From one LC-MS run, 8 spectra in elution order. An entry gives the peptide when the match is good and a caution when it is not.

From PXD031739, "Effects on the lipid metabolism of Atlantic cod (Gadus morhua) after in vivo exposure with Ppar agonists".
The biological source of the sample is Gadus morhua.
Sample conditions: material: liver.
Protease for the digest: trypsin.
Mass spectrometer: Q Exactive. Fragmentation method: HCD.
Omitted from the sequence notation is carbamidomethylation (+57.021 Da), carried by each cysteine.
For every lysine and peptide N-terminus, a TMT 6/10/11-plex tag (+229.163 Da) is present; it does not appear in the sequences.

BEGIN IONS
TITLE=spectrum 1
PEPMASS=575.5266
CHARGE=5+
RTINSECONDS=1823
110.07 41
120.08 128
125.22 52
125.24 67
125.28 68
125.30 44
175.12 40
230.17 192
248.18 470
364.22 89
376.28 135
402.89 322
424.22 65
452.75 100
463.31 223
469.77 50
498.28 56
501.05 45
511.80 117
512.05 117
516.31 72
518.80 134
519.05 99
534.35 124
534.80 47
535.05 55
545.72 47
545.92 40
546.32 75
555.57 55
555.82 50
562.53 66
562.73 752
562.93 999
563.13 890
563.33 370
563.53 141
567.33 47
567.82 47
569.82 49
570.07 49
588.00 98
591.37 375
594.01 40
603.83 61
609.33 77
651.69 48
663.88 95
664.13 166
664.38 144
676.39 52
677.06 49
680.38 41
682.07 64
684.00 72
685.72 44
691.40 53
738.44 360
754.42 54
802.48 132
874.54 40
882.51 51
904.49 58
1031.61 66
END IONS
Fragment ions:
376.28,y1+ +K
463.31,y2+ +S
534.35,y3+ +A
591.37,y4+ +G
738.44,y5+ +F
1031.61,y8+ +PPV
516.31,y8++
802.48,y11++ +QSK
424.22,b9+++
562.73,p-CH4SO^5
120.08,imm F
230.17,cleaved tag
562.93,p-CH4SO^5 13C
563.13,p-CH4SO^5 13C2
563.33,p-CH4SO^5 13C3
ID: RPSGQM(+15.99)RPDQSKPPVFGASK (fairly confident, 90%)

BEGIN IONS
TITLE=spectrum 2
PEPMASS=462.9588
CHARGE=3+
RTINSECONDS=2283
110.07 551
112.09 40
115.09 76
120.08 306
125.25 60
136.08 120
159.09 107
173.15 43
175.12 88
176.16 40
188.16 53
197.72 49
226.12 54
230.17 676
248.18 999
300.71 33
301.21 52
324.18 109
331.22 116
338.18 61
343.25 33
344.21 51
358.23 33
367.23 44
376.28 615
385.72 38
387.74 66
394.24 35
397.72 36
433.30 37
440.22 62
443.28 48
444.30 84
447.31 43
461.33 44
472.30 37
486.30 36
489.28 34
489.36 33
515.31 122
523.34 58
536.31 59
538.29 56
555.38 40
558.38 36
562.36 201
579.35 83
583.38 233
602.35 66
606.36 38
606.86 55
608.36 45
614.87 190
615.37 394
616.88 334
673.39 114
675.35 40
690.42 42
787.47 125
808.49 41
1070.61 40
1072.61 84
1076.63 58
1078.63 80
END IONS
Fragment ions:
376.28,y1+ +K
562.36,y2+ +W
690.42,y3+ +Q
787.47,y4+ +P
394.24,y4++
331.22,b1+ +T
444.30,b2+ +L
300.71,b3++ +R
673.39,y3-NH3+
385.72,y4-NH3++
583.38,b3-NH3+
808.49,b5-NH3+
112.09,imm R-NH3
159.09,imm W
230.17,cleaved tag
ID: TLRPQWK (fairly confident, 95%)

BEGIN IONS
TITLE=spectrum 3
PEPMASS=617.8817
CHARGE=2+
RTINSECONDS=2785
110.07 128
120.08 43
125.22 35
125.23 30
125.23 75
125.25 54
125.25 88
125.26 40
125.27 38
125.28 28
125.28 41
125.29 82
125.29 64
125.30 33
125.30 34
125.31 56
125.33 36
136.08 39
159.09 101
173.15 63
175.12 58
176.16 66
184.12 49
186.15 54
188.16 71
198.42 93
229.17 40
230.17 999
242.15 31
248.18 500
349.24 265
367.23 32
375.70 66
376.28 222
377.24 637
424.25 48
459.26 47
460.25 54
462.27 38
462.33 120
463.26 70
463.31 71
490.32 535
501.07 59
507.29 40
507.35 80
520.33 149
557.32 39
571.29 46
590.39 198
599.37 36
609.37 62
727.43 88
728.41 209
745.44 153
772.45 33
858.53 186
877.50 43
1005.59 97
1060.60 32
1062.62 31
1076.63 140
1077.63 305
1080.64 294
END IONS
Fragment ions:
376.28,y1+ +K
463.31,y2+ +S
520.33,y3+ +G
745.44,y5+ +QP
858.53,y6+ +L
377.24,b1+ +F
490.32,b2+ +L
772.45,b5+ +QPG
599.37,y4-H2O+
727.43,y5-H2O+
728.41,y5-NH3+
349.24,a1+
462.33,a2+
590.39,a3+
609.37,p-NH3++
120.08,imm F
230.17,cleaved tag
ID: FLQPGSK (tentative, 55%)

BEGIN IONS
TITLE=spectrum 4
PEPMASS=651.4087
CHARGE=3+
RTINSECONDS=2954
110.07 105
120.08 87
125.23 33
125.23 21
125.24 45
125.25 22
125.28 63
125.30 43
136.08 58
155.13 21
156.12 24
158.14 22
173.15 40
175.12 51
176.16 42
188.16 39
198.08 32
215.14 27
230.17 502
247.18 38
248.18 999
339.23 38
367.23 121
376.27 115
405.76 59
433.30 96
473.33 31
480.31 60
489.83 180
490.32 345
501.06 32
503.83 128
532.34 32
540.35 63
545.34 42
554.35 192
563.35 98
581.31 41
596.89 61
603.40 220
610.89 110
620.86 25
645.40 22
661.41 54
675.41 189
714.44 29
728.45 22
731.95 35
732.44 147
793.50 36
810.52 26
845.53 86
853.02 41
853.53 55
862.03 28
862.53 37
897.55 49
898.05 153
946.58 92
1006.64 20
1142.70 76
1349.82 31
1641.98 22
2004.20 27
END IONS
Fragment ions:
376.27,y1+ +K
490.32,y2+ +N
603.40,y3+ +L
732.44,y4+ +E
610.89,b4++
1349.82,b5+ +E
675.41,b5++
731.95,b6++ +L
714.44,y4-H2O+
645.40,p-H2O+++
230.17,cleaved tag
ID: EM(+15.99)KKELNK (doubtful, 25%)

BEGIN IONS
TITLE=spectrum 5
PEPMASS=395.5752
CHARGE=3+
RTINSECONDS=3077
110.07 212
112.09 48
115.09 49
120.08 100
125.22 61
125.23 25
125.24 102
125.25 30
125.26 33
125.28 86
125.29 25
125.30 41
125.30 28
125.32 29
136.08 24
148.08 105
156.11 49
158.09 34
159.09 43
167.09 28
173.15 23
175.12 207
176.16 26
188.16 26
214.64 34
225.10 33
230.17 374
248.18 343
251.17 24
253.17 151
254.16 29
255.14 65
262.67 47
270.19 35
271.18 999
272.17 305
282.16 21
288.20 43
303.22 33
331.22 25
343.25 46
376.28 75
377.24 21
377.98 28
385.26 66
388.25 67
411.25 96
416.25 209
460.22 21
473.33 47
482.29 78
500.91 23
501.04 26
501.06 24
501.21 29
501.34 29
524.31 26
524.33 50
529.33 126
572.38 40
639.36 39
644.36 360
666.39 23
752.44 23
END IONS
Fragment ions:
175.12,y1+ +R
272.17,y2+ +P
214.64,y3++ +R
271.18,y4++ +L
416.25,b1+ +W
529.33,b2+ +I
644.36,b3+ +D
158.09,y1-NH3+
254.16,y2-H2O+
255.14,y2-NH3+
411.25,y3-NH3+
524.33,y4-NH3+
262.67,y4-NH3++
639.36,y5-NH3+
752.44,y6-NH3+
388.25,a1+
501.34,a2+
270.19,LR internal
112.09,imm R-NH3
159.09,imm W
230.17,cleaved tag
ID: WIDLRPR (confident, 98%)

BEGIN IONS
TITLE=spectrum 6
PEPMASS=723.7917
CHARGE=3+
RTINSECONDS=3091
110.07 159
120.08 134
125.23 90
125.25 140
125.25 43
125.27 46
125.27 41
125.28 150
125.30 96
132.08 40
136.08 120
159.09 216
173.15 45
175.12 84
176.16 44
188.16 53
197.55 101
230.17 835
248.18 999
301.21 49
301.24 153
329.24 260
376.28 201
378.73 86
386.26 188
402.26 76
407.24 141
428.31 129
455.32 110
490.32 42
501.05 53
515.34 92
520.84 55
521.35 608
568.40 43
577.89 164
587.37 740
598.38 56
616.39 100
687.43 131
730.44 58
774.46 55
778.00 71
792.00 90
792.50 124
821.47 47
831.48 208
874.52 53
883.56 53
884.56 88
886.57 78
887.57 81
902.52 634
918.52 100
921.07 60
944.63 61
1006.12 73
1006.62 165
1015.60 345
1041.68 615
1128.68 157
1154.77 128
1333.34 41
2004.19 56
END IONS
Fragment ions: none
ID: unknown

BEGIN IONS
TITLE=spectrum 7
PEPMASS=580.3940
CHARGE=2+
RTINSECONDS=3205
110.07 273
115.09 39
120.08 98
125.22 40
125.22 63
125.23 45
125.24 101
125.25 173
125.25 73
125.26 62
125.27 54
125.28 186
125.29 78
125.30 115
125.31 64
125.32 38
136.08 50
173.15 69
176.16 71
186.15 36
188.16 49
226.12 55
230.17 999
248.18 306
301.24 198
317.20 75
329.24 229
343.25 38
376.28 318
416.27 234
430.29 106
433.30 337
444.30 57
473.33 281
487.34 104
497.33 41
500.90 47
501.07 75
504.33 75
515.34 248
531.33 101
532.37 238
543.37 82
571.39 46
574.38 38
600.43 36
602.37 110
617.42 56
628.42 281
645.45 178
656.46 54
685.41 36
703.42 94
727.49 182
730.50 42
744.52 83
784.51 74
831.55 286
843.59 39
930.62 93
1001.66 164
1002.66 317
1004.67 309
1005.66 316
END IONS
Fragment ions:
376.28,y1+ +K
433.30,y2+ +G
617.42,y4+ +AL
730.50,y5+ +I
843.59,y6+ +I
317.20,b1+ +S
430.29,b2+ +I
543.37,b3+ +I
727.49,b5+ +AL
784.51,b6+ +G
416.27,y2-NH3+
571.39,p-H2O++
230.17,cleaved tag
ID: SIIALGK (tentative, 40%); else SIILAGK (doubtful, 10%)
These differ by one swap of neighbours.

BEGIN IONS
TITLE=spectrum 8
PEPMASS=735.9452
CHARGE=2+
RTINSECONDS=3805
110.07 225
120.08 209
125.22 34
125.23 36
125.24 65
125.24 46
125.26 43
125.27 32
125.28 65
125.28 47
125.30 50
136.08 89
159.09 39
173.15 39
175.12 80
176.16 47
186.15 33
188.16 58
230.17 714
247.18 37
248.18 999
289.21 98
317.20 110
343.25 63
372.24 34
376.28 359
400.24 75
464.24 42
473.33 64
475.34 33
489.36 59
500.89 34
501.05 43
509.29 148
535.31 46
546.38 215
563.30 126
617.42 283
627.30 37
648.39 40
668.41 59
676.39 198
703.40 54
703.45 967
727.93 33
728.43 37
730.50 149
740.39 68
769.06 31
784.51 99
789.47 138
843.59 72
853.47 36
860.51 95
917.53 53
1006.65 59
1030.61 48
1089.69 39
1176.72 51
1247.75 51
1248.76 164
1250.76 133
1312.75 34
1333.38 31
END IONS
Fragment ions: none
ID: unknown